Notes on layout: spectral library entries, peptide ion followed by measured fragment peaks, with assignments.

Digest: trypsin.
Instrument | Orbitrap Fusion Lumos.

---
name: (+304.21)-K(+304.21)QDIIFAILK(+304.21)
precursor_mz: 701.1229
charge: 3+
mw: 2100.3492
x: [226.810, 226.826, 230.170, 232.177, 233.186, 296.204, 305.214, 332.196, 369.262, 388.288, 409.286, 433.292, 451.320, 490.301, 490.804, 533.349, 547.347, 564.404, 582.399, 589.891, 603.889, 663.425, 677.422, 677.489, 712.941, 713.442, 748.524, 769.484, 769.984, 819.468, 821.467, 823.478, 825.484, 895.593, 938.568, 970.620, 971.120, 972.113, 973.622, 974.122, 980.601, 1008.676, 1047.636, 1051.650, 1093.685, 1121.762, 1198.719, 1206.776, 1236.783, 1265.740, 1269.762, 1353.835, 1364.844, 1365.848, 1382.839, 1383.849, 1424.864, 1425.879, 1496.927, 1538.963, 1780.083, 1783.076, 1784.083, 1791.122]
rel: [3, 14, 13, 4, 3, 3, 7, 4, 5, 5, 4, 5, 46, 5, 100, 4, 56, 49, 4, 10, 52, 8, 36, 22, 41, 43, 24, 9, 12, 4, 6, 2, 12, 25, 6, 9, 12, 18, 27, 45, 8, 10, 3, 9, 5, 5, 4, 5, 3, 2, 6, 3, 2, 3, 4, 5, 4, 5, 3, 3, 5, 4, 7, 13]
assignment: [null, null, null, null, null, null, "whole tag", "int(IFA)", "b1++", null, null, "b2++", "y1+", null, "b3++", null, "b4++", "y2+", null, null, "b5++", null, "b6++", "y3+", "b7++", "b7++ isotope", "y4+", "b8++", "b8++ isotope", null, null, null, null, "y5+", null, null, null, null, null, null, "b3+", "y6+", null, null, "b4+", "y7+", null, "b5+", "y8+", null, null, "b6+", "y9+", "y9+ isotope", null, null, "b7+", "b7+ isotope", null, null, null, null, null, null]
Est. probability: 99%

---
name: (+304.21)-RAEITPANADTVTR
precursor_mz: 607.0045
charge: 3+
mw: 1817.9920
x: [175.119, 221.085, 225.043, 226.822, 230.170, 232.177, 239.095, 259.140, 299.062, 305.214, 317.205, 331.201, 373.747, 375.236, 387.744, 388.288, 416.255, 420.242, 424.269, 429.262, 438.269, 451.321, 464.781, 472.743, 476.283, 522.312, 533.325, 566.347, 578.311, 579.333, 591.309, 592.329, 598.342, 635.300, 644.370, 662.345, 672.366, 680.390, 713.885, 722.891, 757.454, 762.394, 776.389, 780.408, 793.475, 823.933, 829.434, 830.434, 832.444, 847.429, 908.500, 944.479, 981.540, 983.547, 1035.553, 1040.571, 1051.579, 1053.572, 1055.582, 1057.591, 1158.613, 1188.611, 1287.654, 1358.697]
rel: [12, 3, 6, 26, 14, 6, 8, 8, 4, 11, 5, 21, 8, 3, 4, 5, 6, 33, 10, 8, 10, 34, 5, 10, 46, 9, 9, 8, 11, 15, 7, 23, 4, 23, 16, 11, 44, 14, 14, 15, 7, 32, 19, 8, 18, 13, 26, 28, 61, 16, 9, 47, 5, 12, 7, 10, 31, 77, 23, 100, 8, 6, 4, 5]
assignment: ["y1+", null, null, null, null, null, null, "y2-NH3+", null, "whole tag", null, "b3++", null, "y3+", "b4++", null, null, null, null, "b5-H2O++", "b5++", null, null, "y9++", "y4+", "b7++", null, null, null, "b8++", "y5+", null, null, null, "b3-NH3+", "y6+", "b10++", null, "b11-H2O++", "b11++", "b4-NH3+", null, "y7+", null, null, null, null, null, null, "y8+", null, "y9+", null, null, null, null, null, null, null, null, "y11+", null, "y12+", "y13+"]
Est. probability: 99%

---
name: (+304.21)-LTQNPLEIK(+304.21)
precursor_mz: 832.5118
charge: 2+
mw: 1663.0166
x: [221.376, 226.822, 230.170, 284.626, 299.062, 305.215, 309.182, 343.093, 353.339, 355.070, 388.290, 390.305, 418.298, 451.319, 475.321, 477.020, 501.340, 519.349, 548.372, 564.406, 619.388, 622.359, 647.409, 677.422, 690.420, 693.450, 698.394, 723.431, 733.456, 761.449, 778.438, 824.007, 824.490, 836.470, 858.483, 885.574, 903.581, 971.588, 1017.633, 1100.624, 1116.595, 1145.691, 1146.644, 1155.695, 1213.714, 1246.740, 1372.319, 1434.856, 1444.800, 1491.869, 1502.888, 1506.903, 1508.904]
rel: [6, 100, 20, 4, 6, 15, 6, 4, 4, 11, 4, 18, 31, 45, 10, 9, 5, 14, 23, 24, 6, 4, 17, 6, 12, 16, 5, 5, 10, 59, 4, 15, 5, 5, 6, 7, 52, 9, 15, 24, 14, 5, 4, 5, 15, 13, 5, 8, 5, 5, 24, 16, 51]
assignment: [null, null, null, null, null, "whole tag", null, null, null, null, null, "a1+", "b1+", "y1+", null, null, "b2-H2O+", "b2+", null, "y2+", null, null, "b3+", null, null, "y3+", null, null, "a4+", "b4+", null, "precursor-NH3++", null, null, null, "y5-H2O+", "y5+", "b6+", "y6+", "b7+", null, "y7+", null, null, "b8+", "y8+", null, null, null, null, null, null, null]
Est. probability: 99%

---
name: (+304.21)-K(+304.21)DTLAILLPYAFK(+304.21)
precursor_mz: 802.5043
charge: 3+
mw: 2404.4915
x: [226.821, 230.170, 232.177, 233.128, 261.123, 305.214, 332.160, 369.262, 388.288, 426.274, 426.775, 451.320, 465.273, 477.299, 479.228, 519.842, 533.840, 555.362, 568.858, 569.359, 598.388, 611.903, 625.901, 669.424, 682.443, 700.381, 724.988, 725.491, 737.518, 738.984, 774.428, 832.488, 852.545, 911.543, 929.540, 953.592, 978.573, 980.585, 982.592, 1042.625, 1066.674, 1089.664, 1091.660, 1093.663, 1095.678, 1096.681, 1123.188, 1124.679, 1125.688, 1137.711, 1155.706, 1156.711, 1202.741, 1204.737, 1206.755, 1208.758, 1209.759, 1250.796, 1268.789, 1321.841, 1322.844, 1363.878, 1476.967, 1477.970]
rel: [9, 5, 1, 8, 6, 3, 6, 2, 2, 2, 12, 22, 6, 8, 1, 8, 26, 9, 5, 100, 23, 13, 96, 26, 58, 2, 1, 1, 2, 9, 2, 12, 2, 2, 58, 2, 1, 2, 4, 8, 3, 1, 1, 2, 4, 4, 1, 1, 2, 8, 3, 3, 1, 1, 3, 3, 3, 7, 1, 2, 2, 7, 3, 3]
assignment: [null, null, null, "int(PY-CO)", "int(PY)", "whole tag", "int(PYA)", "b1++", null, null, "b2++", "y1+", "y5++", "b3++", "int(PYAF)", null, "b4++", null, null, "b5++", "y2+", null, "b6++", "y3+", "b7++", null, null, null, "b1+", "b8++", null, "y4+", "b2+", null, "y5+", "b3+", null, null, null, "y6+", "b4+", null, null, null, null, null, null, null, null, "b5+", "y7+", "y7+ isotope", null, null, null, null, null, "b6+", "y8+", null, null, "b7+", "b8+", "b8+ isotope"]
Est. probability: 99%